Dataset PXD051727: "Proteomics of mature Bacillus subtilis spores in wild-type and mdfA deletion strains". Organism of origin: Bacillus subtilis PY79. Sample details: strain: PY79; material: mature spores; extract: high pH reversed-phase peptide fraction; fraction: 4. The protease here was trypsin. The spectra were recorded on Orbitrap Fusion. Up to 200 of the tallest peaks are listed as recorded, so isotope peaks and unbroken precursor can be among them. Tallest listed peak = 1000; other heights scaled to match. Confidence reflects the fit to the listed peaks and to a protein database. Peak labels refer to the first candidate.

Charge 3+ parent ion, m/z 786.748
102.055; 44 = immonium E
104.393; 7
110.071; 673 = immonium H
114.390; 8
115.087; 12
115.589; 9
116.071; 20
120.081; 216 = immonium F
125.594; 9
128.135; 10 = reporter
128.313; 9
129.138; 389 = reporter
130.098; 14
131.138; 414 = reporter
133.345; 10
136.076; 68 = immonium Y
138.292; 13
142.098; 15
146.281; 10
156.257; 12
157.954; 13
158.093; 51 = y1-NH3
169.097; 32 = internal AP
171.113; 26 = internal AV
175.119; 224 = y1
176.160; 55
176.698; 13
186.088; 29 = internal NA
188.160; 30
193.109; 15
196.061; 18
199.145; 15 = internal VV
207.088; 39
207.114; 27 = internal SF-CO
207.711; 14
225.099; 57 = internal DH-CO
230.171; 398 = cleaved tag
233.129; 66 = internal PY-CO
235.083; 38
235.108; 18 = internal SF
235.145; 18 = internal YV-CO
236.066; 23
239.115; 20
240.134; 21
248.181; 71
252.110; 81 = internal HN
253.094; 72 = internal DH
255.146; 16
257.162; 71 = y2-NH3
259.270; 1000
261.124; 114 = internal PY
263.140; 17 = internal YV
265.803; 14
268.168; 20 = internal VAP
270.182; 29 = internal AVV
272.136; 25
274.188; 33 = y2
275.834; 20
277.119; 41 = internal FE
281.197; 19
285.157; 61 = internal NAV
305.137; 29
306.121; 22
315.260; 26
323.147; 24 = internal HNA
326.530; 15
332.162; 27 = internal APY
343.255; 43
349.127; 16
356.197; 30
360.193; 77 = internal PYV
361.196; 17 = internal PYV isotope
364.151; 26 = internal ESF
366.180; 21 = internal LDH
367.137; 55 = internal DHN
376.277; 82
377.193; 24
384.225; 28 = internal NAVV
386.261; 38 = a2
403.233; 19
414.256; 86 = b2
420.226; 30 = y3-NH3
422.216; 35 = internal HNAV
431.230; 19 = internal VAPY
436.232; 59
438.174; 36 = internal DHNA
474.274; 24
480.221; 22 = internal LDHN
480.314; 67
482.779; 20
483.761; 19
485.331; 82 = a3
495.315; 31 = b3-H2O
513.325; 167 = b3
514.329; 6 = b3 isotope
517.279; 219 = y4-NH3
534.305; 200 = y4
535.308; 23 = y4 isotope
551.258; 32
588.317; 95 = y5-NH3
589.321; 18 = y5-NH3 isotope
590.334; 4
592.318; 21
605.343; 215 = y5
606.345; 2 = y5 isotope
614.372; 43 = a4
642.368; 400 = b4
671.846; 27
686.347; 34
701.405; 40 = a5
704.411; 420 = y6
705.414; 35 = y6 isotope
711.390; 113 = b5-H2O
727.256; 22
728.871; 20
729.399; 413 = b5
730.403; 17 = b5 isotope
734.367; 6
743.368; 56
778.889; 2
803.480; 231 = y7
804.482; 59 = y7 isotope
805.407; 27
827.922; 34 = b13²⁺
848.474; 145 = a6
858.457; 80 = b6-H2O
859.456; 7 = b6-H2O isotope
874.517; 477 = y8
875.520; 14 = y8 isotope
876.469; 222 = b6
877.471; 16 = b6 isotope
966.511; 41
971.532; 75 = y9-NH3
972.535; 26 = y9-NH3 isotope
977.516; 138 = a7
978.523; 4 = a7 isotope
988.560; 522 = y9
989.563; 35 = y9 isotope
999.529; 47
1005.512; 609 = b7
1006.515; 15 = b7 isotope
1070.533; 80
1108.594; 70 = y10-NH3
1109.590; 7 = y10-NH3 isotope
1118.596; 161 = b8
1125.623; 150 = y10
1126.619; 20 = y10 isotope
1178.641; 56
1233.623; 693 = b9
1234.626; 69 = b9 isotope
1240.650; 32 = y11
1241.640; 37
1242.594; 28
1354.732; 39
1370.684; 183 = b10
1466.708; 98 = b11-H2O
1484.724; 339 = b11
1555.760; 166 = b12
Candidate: [TMT6plex]-PSVESFELDHNAVVAPYVR (99%)
Mods: a TMT 6/10/11-plex tag on the N-terminus | Intensity explained: 80% | Cleavages seen: 16 of 18 | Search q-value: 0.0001 | Protein match: S-ribosylhomocysteine lyase (luxS, O34667) | Precursor neutral mass: 2357.222 Da | Order not shown by the fragments: P1-S2, P16-Y17